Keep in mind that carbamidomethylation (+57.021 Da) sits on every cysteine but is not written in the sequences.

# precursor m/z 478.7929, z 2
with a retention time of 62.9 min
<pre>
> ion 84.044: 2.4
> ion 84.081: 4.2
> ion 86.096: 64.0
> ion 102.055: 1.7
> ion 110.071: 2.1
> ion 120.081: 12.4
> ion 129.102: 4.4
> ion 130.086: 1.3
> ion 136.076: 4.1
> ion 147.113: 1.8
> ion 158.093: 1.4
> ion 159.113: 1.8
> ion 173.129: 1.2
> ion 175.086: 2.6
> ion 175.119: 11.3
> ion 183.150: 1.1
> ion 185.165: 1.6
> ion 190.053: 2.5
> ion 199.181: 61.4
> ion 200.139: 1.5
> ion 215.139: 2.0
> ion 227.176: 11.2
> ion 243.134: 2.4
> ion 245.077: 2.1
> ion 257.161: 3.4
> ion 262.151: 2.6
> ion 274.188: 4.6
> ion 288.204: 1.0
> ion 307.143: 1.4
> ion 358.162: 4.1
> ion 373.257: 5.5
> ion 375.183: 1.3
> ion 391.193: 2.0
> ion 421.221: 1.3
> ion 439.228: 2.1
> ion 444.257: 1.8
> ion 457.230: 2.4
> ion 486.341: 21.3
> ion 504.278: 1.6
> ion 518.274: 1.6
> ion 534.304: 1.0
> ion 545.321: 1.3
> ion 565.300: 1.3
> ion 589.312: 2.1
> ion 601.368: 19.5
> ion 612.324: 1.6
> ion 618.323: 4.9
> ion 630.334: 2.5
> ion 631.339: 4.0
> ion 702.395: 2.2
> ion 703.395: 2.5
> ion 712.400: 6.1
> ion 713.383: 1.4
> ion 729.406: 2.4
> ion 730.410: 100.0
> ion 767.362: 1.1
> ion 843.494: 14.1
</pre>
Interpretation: LIEDLVVR (firm)
Modifications: none
Theoretical neutral mass: 955.5702 Da
Precursor error: +1.1 ppm
Share of listed intensity explained: 80%
Cleavages seen: 7 of 7
From protein: Serotonin N-acetyltransferase 2 (KIW84_022726, A0A9D5B5N8)
Residues: 142-149
Measured neutral mass: 955.571 Da
Fragment annotation: 730.410: y6, 86.096: imm(L/I), 199.181: a2, 486.341: y4, 601.368: y5, 843.494: y7, 175.119: y1, 227.176: b2, 712.400: y6-H2O, 373.257: y3, 274.188: y2, 358.162: int. IED, 257.161: y2-NH3, 243.134: int. IE, 84.044: imm(E-H2O), 457.230: int. EDLV, 245.077: int. ED, 215.139: int. IE-CO, 102.055: imm(E), 158.093: y1-NH3, 713.383: y6-NH3

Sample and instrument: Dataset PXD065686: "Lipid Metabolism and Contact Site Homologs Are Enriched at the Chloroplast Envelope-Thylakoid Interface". Derived from Lathyrus oleraceus. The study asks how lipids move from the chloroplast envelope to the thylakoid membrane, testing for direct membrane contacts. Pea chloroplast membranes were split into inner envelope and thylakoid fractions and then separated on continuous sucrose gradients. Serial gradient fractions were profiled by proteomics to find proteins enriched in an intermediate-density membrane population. Conditions of this sample: material: chloroplast membrane fraction; extract: sucrose gradient membrane fraction, in-gel tryptic digest. The sample was digested using trypsin. Source instrument: Orbitrap Eclipse.